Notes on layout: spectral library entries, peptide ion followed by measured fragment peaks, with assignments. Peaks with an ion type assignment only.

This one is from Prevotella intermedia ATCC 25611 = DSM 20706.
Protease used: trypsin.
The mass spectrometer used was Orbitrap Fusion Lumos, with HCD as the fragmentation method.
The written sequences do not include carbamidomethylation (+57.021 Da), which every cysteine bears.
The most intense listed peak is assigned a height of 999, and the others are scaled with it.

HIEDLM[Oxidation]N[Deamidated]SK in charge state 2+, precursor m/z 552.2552
84.08 169 imm. K-NH3
86.10 94 imm. L/I
110.07 963 imm. H
129.10 381 y_1-H2O
130.09 130 y_1-NH3
147.11 294 y_1
201.12 158 int DL-CO
216.14 88 y_2-H2O
223.16 999 a_2
229.12 85 int DL
234.15 583 y_2
251.15 679 b_2
349.17 106 y_3
358.16 69 int IED
362.18 67 b_3-H2O
380.20 53 b_3
495.22 140 b_4
520.26 735 precursor-CH4SO²⁺
543.25 155 precursor-H2O²⁺
545.30 80 y_5-CH4SO
608.31 149 b_5
609.30 131 y_5
724.32 102 y_6
755.34 67 b_6
789.37 440 y_7-CH4SO
806.37 192 b_7-CH4SO
835.36 101 y_7-H2O
853.37 580 y_7
870.37 200 b_7
902.45 222 y_8-CH4SO
966.45 322 y_8
Probability correct: 0.99

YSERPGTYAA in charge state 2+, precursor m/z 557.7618
90.06 66 y_1
136.08 999 imm. Y
161.09 311 y_2
207.11 60 int YA-CO
223.11 116 a_2
235.11 82 int YA
251.10 57 b_2
396.19 63 b_7²⁺
468.72 60 b_8-H2O²⁺
477.72 110 b_8²⁺
490.24 40 int PGTYA
504.24 37 b_9-H2O²⁺
513.24 69 b_9²⁺
536.25 141 b_4
579.28 54 y_6
735.39 45 y_7
763.38 80 a_7
773.36 134 b_7-H2O
791.38 408 b_7
864.43 156 y_8
926.44 275 a_8
951.46 230 y_9
954.44 431 b_8
997.48 53 a_9
1025.48 69 b_9
Probability correct: 0.99